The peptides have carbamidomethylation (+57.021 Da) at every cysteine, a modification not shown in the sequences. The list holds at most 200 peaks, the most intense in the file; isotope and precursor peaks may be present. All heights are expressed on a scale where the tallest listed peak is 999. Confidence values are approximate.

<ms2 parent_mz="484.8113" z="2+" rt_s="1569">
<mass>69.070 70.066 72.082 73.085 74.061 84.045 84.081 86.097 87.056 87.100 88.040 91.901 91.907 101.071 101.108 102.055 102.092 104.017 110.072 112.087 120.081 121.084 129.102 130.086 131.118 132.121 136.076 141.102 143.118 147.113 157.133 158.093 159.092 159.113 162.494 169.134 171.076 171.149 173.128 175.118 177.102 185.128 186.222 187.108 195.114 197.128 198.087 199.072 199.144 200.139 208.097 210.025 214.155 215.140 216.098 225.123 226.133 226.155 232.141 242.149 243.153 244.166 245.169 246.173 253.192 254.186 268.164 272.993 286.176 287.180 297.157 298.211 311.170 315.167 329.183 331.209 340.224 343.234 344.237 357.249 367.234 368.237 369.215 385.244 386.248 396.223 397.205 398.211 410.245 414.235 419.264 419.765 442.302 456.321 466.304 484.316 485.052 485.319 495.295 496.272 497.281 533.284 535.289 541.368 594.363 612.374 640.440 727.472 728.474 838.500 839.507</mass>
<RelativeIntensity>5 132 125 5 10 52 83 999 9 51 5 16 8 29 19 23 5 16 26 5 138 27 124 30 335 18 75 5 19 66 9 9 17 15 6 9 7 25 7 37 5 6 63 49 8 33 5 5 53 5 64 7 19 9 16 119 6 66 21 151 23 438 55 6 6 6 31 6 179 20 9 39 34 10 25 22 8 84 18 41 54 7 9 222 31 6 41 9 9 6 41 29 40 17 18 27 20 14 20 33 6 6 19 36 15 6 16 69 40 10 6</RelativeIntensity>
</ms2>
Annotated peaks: {"70.066": "immonium P", "72.082": "immonium V", "73.085": "immonium V isotope", "84.045": "immonium Q-17", "84.081": "immonium K-17", "86.097": "immonium L/I", "87.100": "immonium L/I isotope", "101.071": "immonium Q", "101.108": "immonium K", "129.102": "y1-18", "130.086": "y1-17", "147.113": "y1", "159.113": "int. SV-28", "169.134": "int. VP-28", "171.149": "int. VV-28", "187.108": "int. SV", "197.128": "int. VP", "198.087": "int. QS-18", "199.144": "int. VV", "214.155": "a2", "216.098": "int. QS", "225.123": "b2-17", "226.155": "y2-18", "242.149": "b2", "243.153": "b2 isotope", "244.166": "y2", "245.169": "y2 isotope", "246.173": "y2 2nd isotope", "268.164": "int. SVV-18", "286.176": "int. SVV", "287.180": "int. SVV isotope", "297.157": "int. QSV-18", "298.211": "int. VVV", "311.170": "b3-18", "315.167": "int. QSV", "329.183": "b3", "343.234": "y3", "344.237": "y3 isotope", "385.244": "int. SVVV", "386.248": "int. SVVV isotope", "414.235": "int. QSVV", "419.264": "y8-18^2", "419.765": "y8-18^2 isotope", "442.302": "y4", "541.368": "y5", "640.440": "y6", "727.472": "y7", "728.474": "y7 isotope", "838.500": "y8-17", "839.507": "y8-17 isotope"}
Proposed peptides:
1. LQSVVVVPK (very strong)
Chemical formula: C45H81N11O12
Monoisotopic mass: 967.6066 Da
Bond coverage: 7 of 8
Protein match: Histone-lysine N-methyltransferase SETD2 (SETD2, Q9BYW2)
Measured neutral mass: 967.608 Da

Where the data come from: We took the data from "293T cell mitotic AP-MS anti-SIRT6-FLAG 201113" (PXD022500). Biological source: Homo sapiens. The study asks how SIRT6 and the anaphase-promoting complex (APC/C) regulate each other during mitosis. HEK293T cells stably expressing FLAG-tagged SIRT6 or an empty vector were arrested in mitosis with paclitaxel, and anti-FLAG immunoprecipitates were analysed by affinity purification mass spectrometry to find SIRT6 interaction partners. Sample conditions: strain: HEK293T; material: cells; treatment: paclitaxel (mitotic arrest); time: mitosis; medium: DMEM with 10% fetal bovine serum; extract: anti-FLAG immunoprecipitation, in-gel digest. Proteolysis was carried out with trypsin. Spectra were acquired by HCD fragmentation; the instrument was Q Exactive HF.